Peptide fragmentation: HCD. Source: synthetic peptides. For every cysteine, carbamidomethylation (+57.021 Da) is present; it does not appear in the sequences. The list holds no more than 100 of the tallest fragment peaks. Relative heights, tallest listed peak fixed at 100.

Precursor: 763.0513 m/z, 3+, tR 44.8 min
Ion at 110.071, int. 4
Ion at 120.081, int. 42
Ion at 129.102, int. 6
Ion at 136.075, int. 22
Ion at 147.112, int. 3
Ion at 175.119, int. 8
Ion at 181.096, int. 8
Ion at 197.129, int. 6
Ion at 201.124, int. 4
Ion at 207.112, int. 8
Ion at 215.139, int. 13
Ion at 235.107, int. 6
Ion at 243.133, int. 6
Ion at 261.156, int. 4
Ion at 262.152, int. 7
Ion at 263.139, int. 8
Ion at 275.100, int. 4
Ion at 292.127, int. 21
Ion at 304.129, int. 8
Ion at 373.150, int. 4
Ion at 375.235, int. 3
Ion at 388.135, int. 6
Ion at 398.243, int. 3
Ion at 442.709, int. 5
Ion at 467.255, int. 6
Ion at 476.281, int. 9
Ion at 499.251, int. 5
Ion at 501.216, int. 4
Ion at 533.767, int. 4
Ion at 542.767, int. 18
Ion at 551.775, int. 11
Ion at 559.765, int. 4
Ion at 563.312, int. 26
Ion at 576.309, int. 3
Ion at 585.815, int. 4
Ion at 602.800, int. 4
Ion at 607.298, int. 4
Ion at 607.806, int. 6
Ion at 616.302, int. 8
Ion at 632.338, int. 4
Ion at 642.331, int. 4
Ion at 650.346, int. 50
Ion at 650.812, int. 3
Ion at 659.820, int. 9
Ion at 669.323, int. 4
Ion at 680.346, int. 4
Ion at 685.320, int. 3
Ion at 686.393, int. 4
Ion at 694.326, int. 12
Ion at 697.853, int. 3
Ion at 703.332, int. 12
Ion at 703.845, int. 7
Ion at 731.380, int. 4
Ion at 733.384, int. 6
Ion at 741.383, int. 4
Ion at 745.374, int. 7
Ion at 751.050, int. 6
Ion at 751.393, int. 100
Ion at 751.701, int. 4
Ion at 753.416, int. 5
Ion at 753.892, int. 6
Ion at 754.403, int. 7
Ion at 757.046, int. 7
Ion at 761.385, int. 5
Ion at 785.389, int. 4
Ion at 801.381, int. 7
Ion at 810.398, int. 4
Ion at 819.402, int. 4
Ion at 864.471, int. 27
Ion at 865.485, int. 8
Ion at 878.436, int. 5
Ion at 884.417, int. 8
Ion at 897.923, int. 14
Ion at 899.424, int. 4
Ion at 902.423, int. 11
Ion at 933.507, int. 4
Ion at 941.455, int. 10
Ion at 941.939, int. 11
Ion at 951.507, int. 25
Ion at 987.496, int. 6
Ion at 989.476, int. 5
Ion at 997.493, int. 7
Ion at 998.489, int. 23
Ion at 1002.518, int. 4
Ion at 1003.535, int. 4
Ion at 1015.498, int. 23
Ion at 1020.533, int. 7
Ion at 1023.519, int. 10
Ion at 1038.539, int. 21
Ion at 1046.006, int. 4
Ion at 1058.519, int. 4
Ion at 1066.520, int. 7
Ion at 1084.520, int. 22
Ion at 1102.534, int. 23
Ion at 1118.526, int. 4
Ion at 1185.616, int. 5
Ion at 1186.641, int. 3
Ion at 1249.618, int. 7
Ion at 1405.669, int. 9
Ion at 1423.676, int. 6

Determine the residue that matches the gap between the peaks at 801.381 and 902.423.
The step is 101.042; threonine (T) has residue mass 101.048 and matches it.

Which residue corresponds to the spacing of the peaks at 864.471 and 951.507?
A gap of 87.036 fits serine (S), residue mass 87.032.

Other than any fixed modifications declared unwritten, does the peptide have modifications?
No, none to report.

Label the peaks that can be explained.
175.119: y1 +R | 262.152: y2 +S | 375.235: y3 +L | 476.281: y4 +T | 563.312: y5 +S | 650.346: y6 +S | 751.393: y7 +T | 864.471: y8 +L | 951.507: y9 +S | 1038.539: y10 +S | 1185.616: y11 +F | 987.496: y18^2+ | 243.133: b2 +EL | 801.381: b7 | 902.423: b8 +T | 1015.498: b9 +L | 1102.534: b10 +S | 551.775: b10^2+ | 1249.618: b11 +F | 1423.676: b13 +SS | 819.402: b15^2+ +LT | 632.338: y6-H2O | 733.384: y7-H2O | 933.507: y9-H2O | 467.255: y9-H2O^2+ | 1020.533: y10-H2O | 669.323: b6-NH3 | 884.417: b8-H2O | 442.709: b8-H2O^2+ | 997.493: b9-H2O | 998.489: b9-NH3 | 499.251: b9-H2O^2+ | 1084.520: b10-H2O | 542.767: b10-H2O^2+ | 616.302: b11-H2O^2+ | 659.820: b12-H2O^2+ | 1405.669: b13-H2O | 703.332: b13-H2O^2+ | 810.398: b15-H2O^2+ | 897.923: b17-NH3^2+ | 215.139: a2 | 757.046: parent-H2O^3+ | 201.124: int(LS) | 207.112: int(SF-CO) | 235.107: int(SF) | 120.081: F immonium

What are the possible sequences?
ELAERSDTLSFSSLTSSTLSR
Certainty: 99%

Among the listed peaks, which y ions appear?
y1, y2, y3, y4, y5, y6, y7, y8, y9, y10, y11 and y18.

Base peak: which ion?
m/z 751.393 is due to y7, that is, the last 7 residues (TSSTLSR), charge 1+.